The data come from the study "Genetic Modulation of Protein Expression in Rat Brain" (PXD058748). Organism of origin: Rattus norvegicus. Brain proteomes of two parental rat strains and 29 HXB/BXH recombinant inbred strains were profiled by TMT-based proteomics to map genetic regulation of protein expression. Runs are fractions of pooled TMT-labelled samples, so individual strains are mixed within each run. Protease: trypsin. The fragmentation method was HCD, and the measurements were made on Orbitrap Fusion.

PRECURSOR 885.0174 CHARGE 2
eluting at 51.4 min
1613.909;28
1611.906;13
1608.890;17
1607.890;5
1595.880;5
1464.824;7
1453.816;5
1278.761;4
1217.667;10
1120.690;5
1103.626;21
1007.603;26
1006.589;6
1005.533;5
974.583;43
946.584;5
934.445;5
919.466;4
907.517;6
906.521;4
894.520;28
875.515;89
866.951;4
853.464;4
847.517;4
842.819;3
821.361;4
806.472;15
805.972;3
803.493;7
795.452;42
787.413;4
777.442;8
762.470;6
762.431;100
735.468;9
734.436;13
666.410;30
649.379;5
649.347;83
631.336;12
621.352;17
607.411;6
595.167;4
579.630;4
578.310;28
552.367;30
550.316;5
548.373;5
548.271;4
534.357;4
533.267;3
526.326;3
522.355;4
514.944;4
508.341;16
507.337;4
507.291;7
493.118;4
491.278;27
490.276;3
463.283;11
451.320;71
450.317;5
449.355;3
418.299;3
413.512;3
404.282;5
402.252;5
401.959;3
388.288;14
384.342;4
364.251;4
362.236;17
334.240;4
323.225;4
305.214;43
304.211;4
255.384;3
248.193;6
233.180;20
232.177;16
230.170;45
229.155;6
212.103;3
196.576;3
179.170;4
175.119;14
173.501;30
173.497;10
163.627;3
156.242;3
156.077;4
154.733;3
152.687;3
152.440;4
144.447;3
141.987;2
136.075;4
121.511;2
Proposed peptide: [+304.2071]-GESAILVENTK[+304.2071]
Reliability: confident, 99%
Formula: C65[13C]14H135N15[15N]4O25; Explained intensity: 62%; Backbone bonds with an ion: 10 of 10; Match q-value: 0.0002; From protein: Reticulon-4 (Rtn4, Q9JK11); Protein's organism: Rattus norvegicus; Order not fixed by the main ion series: none
Marked peaks: intact tag = 305.214, a1 = 334.240, b1 = 362.236, y1 = 451.320, a2 = 463.283, b2 = 491.278, y2-H2O = 534.357, a3 = 550.316, y2 = 552.367, b3 = 578.310, a4 = 621.352, b4-H2O = 631.336, b4 = 649.347, y3-NH3 = 649.379, y3 = 666.410, a5 = 734.436, b5 = 762.431, y4-H2O = 777.442, y4 = 795.452, a6 = 847.517, b6 = 875.515, y5 = 894.520, a7 = 946.584, b7 = 974.583, y6 = 1007.603, b8 = 1103.626, y7 = 1120.690, b9 = 1217.667, y9 = 1278.761